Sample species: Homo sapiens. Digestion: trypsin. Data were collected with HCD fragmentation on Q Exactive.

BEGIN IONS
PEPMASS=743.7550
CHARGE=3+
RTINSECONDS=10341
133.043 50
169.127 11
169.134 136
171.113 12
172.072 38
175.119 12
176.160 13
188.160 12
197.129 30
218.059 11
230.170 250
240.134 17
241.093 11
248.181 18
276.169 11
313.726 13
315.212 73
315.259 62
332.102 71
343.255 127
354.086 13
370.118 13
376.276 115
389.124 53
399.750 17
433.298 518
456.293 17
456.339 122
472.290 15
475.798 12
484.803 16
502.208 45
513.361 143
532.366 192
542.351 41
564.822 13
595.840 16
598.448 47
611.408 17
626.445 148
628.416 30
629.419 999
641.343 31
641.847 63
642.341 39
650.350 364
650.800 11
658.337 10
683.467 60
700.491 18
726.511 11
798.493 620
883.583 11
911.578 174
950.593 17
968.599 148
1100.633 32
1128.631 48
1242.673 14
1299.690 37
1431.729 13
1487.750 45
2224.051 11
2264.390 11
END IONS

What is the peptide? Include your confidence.
(+229.16)-ILGLGDLGC(+57.02)NGMGIPVGK(+229.16)
Confidence: confident

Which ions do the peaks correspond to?
* 376.276 = y1
* 433.298 = y2
* 532.366 = y3
* 629.419 = y4
* 315.212 = y4 2+
* 343.255 = b1
* 456.339 = b2
* 513.361 = b3
* 626.445 = b4
* 683.467 = b5
* 798.493 = b6
* 911.578 = b7
* 968.599 = b8
* 1128.631 = b9
* 1242.673 = b10
* 1299.690 = b11
* 1487.750 = b13
* 611.408 = y4-H2O
* 950.593 = b8-H2O
* 315.259 = a1
* 598.448 = a4
* 883.583 = a7
* 1100.633 = a9
* 169.134 = int. PV-CO
* 171.113 = int. LG
* 172.072 = int. NG
* 197.129 = int. PV
* 218.059 = int. GC(+57.02)
* 332.102 = int. GC(+57.02)N
* 389.124 = int. GC(+57.02)NG
* 133.043 = C(cam) immonium
* 230.170 = intact tag